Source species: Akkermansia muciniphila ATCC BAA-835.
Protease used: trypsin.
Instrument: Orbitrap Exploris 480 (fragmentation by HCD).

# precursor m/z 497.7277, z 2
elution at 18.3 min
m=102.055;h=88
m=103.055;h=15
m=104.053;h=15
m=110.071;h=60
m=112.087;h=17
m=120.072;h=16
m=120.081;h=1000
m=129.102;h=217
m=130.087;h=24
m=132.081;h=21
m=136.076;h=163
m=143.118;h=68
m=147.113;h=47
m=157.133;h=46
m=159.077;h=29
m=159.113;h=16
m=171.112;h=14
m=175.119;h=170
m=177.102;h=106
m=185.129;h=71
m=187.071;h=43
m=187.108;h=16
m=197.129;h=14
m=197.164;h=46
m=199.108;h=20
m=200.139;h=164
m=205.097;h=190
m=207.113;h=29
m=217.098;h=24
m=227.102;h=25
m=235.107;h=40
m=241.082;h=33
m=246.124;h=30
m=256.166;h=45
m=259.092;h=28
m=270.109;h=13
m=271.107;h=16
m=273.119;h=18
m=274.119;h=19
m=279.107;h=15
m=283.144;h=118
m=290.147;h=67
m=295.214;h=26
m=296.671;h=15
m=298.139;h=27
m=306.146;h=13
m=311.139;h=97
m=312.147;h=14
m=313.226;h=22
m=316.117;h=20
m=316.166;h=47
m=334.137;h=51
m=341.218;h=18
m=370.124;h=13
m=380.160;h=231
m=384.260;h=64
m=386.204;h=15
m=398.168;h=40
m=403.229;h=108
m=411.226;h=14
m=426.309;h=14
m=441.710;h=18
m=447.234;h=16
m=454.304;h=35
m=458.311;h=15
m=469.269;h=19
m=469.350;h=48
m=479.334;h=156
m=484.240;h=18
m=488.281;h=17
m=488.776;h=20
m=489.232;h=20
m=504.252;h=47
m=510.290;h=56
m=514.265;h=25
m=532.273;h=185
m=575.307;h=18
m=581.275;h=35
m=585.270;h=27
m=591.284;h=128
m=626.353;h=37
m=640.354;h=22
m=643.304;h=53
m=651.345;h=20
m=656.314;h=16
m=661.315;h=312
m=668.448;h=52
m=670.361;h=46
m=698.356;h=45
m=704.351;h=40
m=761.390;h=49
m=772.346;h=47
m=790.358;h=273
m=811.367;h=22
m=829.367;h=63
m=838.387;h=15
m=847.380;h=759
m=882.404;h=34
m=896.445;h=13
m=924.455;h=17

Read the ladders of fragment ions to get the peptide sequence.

The precursor ion at m/z 497.7277 carries charge 2+, so its neutral mass is 993.441 Da.

The y ions, taken from the C-terminus, build up from water plus a proton (19.018):
y1 175.119: +156.101 = R
y2 290.147: +115.028 = D
y3 403.229: +113.082 = L/I
y4 532.273: +129.044 = E
y5 661.315: +129.042 = E
y6 790.358: +129.043 = E
y7 847.380: +57.022 = G
From the final y ion to the full peptide (MH+): 147.07 = F

b-ion ladder, read starting at the N-terminus, from a single proton (1.007):
b2 205.097: +204.090 = a gap that may be F + G (this step gives no order)
b3 334.137: +129.040 = E

FGEEELDR, calculated mass 993.440 Da, is the peptide that was matched. Caveat: nothing in these steps tells L from I.

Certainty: 99%
Labelled peaks: 175.12 y1, 290.15 y2, 403.23 y3, 532.27 y4, 661.32 y5, 790.36 y6, 847.38 y7, 205.10 b2, 334.14 b3, 273.12 y2-NH3, 386.20 y3-NH3, 514.27 y4-H2O, 643.30 y5-H2O, 772.35 y6-H2O, 829.37 y7-H2O, 177.10 a2, 306.15 a3, 159.08 int(GE-CO), 187.07 int(GE), 241.08 int(EE-H2O), 259.09 int(EE), 102.06 imm E, 112.09 imm R-NH3, 120.08 imm F